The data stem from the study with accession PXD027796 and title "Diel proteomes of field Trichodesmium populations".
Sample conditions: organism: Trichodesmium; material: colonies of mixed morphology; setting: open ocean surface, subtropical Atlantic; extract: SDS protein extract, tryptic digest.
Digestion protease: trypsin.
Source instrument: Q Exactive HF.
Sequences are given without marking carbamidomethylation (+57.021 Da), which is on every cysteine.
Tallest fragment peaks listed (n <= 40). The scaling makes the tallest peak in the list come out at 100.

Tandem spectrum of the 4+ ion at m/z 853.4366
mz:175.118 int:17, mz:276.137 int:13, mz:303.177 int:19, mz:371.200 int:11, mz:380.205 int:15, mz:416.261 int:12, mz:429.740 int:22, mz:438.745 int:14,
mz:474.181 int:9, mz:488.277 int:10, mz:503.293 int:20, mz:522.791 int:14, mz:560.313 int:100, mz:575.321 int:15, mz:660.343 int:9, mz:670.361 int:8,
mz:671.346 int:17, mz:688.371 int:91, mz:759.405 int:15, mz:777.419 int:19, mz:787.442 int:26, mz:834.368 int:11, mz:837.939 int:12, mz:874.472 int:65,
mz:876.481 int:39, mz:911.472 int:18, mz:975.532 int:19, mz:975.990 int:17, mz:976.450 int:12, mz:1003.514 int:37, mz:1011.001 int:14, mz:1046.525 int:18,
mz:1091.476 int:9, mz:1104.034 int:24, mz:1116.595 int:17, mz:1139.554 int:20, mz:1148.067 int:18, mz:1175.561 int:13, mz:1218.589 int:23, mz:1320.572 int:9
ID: M[Oxidation]KSVLSTTVASADLAGRFPSGSDLESVQGSLQR (90%)
Formula: C143H240N42O52S
Theoretical neutral mass: 3409.7147 Da
Precursor mass error: +0.7 ppm
Bond coverage: 12 of 32
Stretches of unproven order: M1-K2, S3-L5, S6-D23
Labelled peaks:
y1	175.118
y2	303.177
y3	416.261
y4	503.293
y5	560.313
y6	688.371
y7	787.442
y8	874.472
y9	1003.514
y10	1116.595
b2	276.137
b5	575.321
b23^2	1148.067
y6-18	670.361
y6-17	671.346
b23-17^2	1139.554